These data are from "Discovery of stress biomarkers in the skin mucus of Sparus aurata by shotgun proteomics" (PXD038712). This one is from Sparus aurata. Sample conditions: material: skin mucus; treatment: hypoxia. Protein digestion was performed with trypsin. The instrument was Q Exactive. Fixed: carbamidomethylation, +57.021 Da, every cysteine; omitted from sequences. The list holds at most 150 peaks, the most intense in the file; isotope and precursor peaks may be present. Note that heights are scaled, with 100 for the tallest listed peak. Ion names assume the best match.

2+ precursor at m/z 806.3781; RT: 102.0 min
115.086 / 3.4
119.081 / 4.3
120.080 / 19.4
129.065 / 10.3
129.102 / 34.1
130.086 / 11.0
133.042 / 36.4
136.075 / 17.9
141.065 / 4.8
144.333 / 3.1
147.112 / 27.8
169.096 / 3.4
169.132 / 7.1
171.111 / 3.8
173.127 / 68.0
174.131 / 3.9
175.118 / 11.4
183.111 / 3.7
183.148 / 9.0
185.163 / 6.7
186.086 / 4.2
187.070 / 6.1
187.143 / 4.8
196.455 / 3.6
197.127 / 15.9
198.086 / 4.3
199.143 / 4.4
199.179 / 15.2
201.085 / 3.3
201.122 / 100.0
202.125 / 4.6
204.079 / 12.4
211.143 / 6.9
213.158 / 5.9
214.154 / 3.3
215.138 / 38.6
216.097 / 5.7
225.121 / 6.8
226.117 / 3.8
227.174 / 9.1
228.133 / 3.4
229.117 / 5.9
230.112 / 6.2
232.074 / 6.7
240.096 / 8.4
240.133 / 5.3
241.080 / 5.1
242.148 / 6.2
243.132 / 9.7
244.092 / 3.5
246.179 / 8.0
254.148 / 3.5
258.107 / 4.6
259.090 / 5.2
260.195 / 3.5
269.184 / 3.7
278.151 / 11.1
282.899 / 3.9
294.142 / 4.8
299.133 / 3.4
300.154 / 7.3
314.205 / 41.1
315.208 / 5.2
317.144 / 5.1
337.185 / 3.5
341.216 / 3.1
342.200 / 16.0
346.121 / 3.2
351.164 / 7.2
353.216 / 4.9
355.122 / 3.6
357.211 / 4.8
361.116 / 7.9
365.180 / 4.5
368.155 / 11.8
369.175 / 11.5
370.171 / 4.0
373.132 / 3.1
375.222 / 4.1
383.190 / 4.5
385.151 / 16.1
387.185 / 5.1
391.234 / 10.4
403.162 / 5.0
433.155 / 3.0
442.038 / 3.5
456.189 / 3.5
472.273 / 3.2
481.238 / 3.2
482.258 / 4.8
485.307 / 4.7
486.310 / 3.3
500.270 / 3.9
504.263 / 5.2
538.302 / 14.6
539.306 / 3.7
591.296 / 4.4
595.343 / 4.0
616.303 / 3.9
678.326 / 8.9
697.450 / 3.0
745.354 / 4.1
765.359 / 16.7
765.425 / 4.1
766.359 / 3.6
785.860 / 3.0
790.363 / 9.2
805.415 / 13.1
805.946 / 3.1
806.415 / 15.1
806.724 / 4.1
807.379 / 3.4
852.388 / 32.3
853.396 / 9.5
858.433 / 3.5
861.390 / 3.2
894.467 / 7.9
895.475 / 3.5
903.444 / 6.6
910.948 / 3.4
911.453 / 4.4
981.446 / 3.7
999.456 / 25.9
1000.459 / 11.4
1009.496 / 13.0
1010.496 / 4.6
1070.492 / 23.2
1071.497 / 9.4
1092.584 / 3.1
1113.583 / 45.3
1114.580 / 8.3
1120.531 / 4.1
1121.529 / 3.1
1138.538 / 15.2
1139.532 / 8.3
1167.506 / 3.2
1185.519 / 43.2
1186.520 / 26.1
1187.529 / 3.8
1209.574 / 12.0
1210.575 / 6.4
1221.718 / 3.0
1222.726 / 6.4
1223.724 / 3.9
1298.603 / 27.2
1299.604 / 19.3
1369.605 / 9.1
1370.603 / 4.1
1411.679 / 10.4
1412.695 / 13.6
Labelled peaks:
147.112 y1
278.151 y2
391.234 y3
538.302 y4
765.425 y6
894.467 y7
1009.496 y8
1138.538 y9
1209.574 y10
1369.605 y11
243.132 b2
403.162 b3
129.102 y1-H2O
130.086 y1-NH3
1120.531 y9-H2O
225.121 b2-H2O
385.151 b3-H2O
456.189 b4-H2O
215.138 a2
355.122 DEQ-H2O internal
361.116 CAE internal
373.132 DEQ internal
120.080 imm(F)
133.042 imm(C(cam))
539.306 y4 isotope
895.475 y7 isotope
1010.496 y8 isotope
1121.529 y9-H2O isotope
1139.532 y9 isotope
1210.575 y10 isotope
1370.603 y11 isotope
Plausible peptides:
1) EICAEDEQVFLMK (very likely, 90%)
Elemental formula: C69H110N16O24S2 | Monoisotopic mass: 1610.7320 Da | Precursor error: +6.0 ppm | Intensity explained: 25% | Backbone bonds with an ion: 10 of 12 | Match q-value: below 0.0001 | From protein: Dynein light intermediate chain (DYNC1LI2, A0A671TMC1) | Protein positions: 344-356